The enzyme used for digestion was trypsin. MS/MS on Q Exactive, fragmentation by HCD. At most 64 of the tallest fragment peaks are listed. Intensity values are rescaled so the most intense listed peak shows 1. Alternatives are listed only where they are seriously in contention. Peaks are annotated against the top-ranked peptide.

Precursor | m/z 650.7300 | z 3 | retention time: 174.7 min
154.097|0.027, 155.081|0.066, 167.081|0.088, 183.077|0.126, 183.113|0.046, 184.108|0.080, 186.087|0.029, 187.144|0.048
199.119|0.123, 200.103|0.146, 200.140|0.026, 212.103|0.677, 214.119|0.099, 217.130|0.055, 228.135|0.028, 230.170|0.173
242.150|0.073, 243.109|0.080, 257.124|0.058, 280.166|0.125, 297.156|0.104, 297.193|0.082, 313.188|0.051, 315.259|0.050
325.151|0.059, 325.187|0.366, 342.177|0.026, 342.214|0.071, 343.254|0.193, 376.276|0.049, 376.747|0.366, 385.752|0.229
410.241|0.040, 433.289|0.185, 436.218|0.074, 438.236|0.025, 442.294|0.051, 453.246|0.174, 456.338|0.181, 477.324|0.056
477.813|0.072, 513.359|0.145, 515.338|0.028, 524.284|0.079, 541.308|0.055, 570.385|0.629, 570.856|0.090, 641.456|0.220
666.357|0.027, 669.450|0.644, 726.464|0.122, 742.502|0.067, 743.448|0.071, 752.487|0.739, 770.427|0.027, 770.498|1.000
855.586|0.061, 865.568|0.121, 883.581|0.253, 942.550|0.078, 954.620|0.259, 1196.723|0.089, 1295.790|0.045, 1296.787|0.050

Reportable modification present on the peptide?
Yes, the peptide is modified: a TMT 6/10/11-plex tag on the N-terminus.

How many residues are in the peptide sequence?
18 residues in total.

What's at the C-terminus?
Residue: alanine (A).

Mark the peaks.
b1 343.254, b2 456.338, b3 513.359, b4 570.385, b5 669.450, b6 770.498, b7 883.581, b8 954.620, b11 1196.723, b12 1295.790, y2-H2O 200.103, y3-H2O 313.188, b6-H2O 752.487, b7-H2O 865.568, a1 315.259, a5 641.456, a6 742.502, a7 855.586, int. PN-CO 184.108, int. QG 186.087, int. NI-CO 200.140, int. PN 212.103, int. GGV 214.119, int. NI 228.135, int. IQ 242.150, int. QGG 243.109, int. AQG 257.124, int. LPN 325.187, int. QGGV 342.177, int. PNIQ 453.246, whole tag 230.170, b12 isotope 1296.787

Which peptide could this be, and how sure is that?
  [TMT6plex]-LLGGVTIAQGGVLPNIQA	0.90